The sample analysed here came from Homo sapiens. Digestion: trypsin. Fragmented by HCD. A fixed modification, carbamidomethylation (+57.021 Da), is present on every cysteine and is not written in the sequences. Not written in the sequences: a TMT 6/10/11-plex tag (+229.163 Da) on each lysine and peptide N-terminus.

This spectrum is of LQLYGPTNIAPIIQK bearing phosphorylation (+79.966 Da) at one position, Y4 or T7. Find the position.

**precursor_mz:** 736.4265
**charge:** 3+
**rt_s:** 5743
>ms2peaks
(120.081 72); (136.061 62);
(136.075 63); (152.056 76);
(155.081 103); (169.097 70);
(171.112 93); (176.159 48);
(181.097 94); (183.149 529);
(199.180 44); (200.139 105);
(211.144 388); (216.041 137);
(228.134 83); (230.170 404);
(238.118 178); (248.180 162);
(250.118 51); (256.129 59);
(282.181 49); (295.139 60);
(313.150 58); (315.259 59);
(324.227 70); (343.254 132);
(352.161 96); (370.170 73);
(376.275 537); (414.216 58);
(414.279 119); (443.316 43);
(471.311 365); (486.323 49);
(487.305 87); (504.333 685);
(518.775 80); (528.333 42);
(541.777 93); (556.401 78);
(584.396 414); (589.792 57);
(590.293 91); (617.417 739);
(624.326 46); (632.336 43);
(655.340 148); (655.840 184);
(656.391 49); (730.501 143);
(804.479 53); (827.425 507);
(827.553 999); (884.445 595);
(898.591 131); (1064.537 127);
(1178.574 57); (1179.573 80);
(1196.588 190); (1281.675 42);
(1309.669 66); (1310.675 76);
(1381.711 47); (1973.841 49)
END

With the modification on Y4 there is a fit to b4 at 827.425 and b5 at 884.445; with it on T7 there is not. The modification is on Y4: LQLY(+79.97)GPTNIAPIIQK.

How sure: 99%
Interpreted peaks:
376.275	y1
504.333	y2
617.417	y3
730.501	y4
827.553	y5
414.279	y5 2+
898.591	y6
343.254	b1
471.311	b2
584.396	b3
827.425	b4
884.445	b5
1196.588	b8
1309.669	b9
486.323	y2-H2O
487.305	y2-NH3
1064.537	b7-H2O
1178.574	b8-H2O
315.259	a1
443.316	a2
556.401	a3
1281.675	a9
155.081	internal GP
169.097	internal AP
183.149	internal PI-CO
200.139	internal NI-CO
211.144	internal PI
228.134	internal NI
238.118	internal GPT-H2O
256.129	internal GPT
282.181	internal IAP
295.139	internal PTN-H2O
313.150	internal PTN
324.227	internal PII
370.170	internal GPTN
136.075	imm(Y)
216.041	imm(Y(ph))
230.170	intact tag
1179.573	b8-H2O iso1
1310.675	b9 iso1